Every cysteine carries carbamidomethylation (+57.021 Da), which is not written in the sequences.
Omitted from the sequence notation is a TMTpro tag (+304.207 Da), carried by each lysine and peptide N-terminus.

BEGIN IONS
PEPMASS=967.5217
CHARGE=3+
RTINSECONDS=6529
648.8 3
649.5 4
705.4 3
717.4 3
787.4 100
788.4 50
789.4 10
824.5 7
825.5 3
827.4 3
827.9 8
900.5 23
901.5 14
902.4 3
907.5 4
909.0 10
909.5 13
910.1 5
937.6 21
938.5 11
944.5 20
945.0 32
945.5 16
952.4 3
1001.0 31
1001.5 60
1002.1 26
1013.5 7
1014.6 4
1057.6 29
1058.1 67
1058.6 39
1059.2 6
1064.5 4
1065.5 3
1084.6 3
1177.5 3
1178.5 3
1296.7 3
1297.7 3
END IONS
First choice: VSYAVLPYVLDEYALLPCGGALGR, high
PTMs: only the fixed ones; Elemental formula: C128[13C]7H211N29[15N]2O37S; Theoretical neutral mass: 2899.5478 Da; Precursor mass error: -1.6 ppm; Explained intensity: 64%; Cleavages seen: 8 of 23; Protein: 1,4-dihydroxy-6-naphtoate synthase (mqnD, A0A291QB13); Residues: 61-84; Protein's organism: Streptomyces formicae
Explained peaks: 787.4 y8; 900.5 y9; 1013.5 y10; 1084.6 y11; 824.5 b5; 937.6 b6; 1296.7 b9; 827.4 b12 2+; 909.0 b13 2+; 945.0 b14 2+; 1001.5 b15 2+; 1058.1 b16 2+; 788.4 y8 isotope; 825.5 b5 isotope; 901.5 y9 isotope; 938.5 b6 isotope; 1014.6 y10 isotope; 1297.7 b9 isotope

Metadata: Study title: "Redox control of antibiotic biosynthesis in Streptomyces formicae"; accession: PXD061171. The sample analysed here came from Streptomyces formicae. Sample details: material: whole-cell biomass; medium: SFM agar; time: 5 days growth. Digested with trypsin. Instrument and fragmentation method: Orbitrap Eclipse, CID. Expect fragment mass errors of up to 0.5 m/z.